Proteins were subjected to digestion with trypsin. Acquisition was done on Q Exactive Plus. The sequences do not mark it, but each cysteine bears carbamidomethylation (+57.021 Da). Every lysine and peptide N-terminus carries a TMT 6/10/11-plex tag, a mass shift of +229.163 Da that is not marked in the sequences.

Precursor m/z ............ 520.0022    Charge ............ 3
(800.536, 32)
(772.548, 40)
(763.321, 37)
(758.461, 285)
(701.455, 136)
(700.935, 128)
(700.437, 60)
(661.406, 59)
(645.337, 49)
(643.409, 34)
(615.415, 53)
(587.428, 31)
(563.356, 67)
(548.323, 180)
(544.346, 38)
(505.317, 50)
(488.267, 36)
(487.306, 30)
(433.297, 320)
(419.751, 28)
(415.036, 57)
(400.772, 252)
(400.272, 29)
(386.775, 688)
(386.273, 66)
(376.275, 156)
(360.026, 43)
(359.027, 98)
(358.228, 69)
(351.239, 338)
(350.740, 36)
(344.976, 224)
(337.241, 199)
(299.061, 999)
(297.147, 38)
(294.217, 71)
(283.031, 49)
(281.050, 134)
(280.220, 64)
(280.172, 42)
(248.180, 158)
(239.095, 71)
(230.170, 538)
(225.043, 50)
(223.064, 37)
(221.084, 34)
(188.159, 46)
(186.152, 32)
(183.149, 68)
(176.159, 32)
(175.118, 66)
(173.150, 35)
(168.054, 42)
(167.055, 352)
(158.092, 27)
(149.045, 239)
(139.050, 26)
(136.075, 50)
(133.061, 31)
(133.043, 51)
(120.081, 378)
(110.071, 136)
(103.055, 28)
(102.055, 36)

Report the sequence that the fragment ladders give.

Precursor (3+) at m/z 520.0022: neutral mass 1556.985 Da.

y ions, from the C-terminus, starting at water plus a proton (19.018):
y1 376.275: +357.257 = K(+229.16)
y2 433.297: +57.022 = G
y3 548.323: +115.026 = D
y4 661.406: +113.083 = L/I
y5 758.461: +97.055 = P
Delta (MH+ - last y): 799.53 = residues not identified by this step

Beginning at a proton (1.007), read the b ions from the N-terminus:
b1 587.428: +586.421 = K(+229.16) with the terminal +229.16
b3 800.536: +213.108 = a gap that fits G + R, or N + V (order open)

What the steps support is K[213.108]PLDGK; they leave the rest open. Read L as L or I.

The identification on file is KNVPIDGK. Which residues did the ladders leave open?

NV accounts for the 213.108 gap (calc. 213.111).
Peptide mass: 1556.986 Da (calculated).

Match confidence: 0.99
Peak identities:
230.170 → tag ion
351.239 → b2²⁺
433.297 → y2
758.461 → y5
400.772 → b3²⁺
548.323 → y3
376.275 → y1
294.217 → b1²⁺
563.356 → b6²⁺
661.406 → y4
772.548 → a3
800.536 → b3
587.428 → b1